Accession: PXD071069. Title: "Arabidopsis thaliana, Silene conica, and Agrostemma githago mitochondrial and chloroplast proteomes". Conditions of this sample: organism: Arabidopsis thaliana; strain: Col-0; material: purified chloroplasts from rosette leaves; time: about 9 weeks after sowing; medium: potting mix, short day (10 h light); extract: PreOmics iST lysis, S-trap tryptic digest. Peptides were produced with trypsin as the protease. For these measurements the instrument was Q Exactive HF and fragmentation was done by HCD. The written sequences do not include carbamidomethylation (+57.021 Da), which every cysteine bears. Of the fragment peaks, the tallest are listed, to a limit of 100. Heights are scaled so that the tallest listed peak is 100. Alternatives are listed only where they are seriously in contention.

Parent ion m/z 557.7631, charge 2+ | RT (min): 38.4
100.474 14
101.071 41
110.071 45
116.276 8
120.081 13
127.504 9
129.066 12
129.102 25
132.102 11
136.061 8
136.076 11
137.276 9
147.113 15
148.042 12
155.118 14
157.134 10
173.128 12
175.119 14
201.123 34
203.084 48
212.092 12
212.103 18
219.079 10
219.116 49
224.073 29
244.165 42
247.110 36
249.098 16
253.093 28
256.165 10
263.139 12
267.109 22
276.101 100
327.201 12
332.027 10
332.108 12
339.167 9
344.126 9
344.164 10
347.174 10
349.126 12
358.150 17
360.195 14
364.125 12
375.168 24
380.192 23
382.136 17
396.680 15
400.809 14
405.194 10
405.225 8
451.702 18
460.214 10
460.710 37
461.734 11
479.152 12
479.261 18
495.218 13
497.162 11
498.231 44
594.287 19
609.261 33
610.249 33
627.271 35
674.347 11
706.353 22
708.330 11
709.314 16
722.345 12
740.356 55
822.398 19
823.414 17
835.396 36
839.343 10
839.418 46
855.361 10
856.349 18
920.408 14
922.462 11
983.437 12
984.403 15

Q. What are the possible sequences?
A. GAM(+15.99)VIEHDNL
Confidence: secure

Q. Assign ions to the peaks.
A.
| m/z | ion |
|---|---|
| 101.07 | a2 |
| 110.07 | imm(H) |
| 129.07 | b2 |
| 132.10 | y1 |
| 212.10 | b3-CH4SO |
| 276.10 | b3 |
| 347.17 | a4 |
| 360.20 | internal M(+15.99)VI |
| 364.13 | internal EHD-H2O |
| 375.17 | b4 |
| 380.19 | internal IEH |
| 382.14 | internal EHD |
| 479.26 | internal VIEH |
| 495.22 | internal IEHD |
| 498.23 | y4 |
| 609.26 | y5-H2O |
| 610.25 | y5-NH3 |
| 627.27 | y5 |
| 722.35 | y6-H2O |
| 740.36 | y6 |
| 822.40 | y7-NH3 |
| 839.42 | y7 |
| 922.46 | y8-CH4SO |
| 983.44 | b9 |

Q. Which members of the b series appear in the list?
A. b2, b3, b4 and b9.

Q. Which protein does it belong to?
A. Photosynthetic NDH subunit of subcomplex B 2, chloroplastic (PNSB2, Q94AQ8, Arabidopsis thaliana), residues 339 to 348 (shared; other genes: 2).

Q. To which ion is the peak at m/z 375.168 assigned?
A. You are looking at b4 at m/z 375.168, which corresponds to the first 4 residues (GAMV), charge 1+.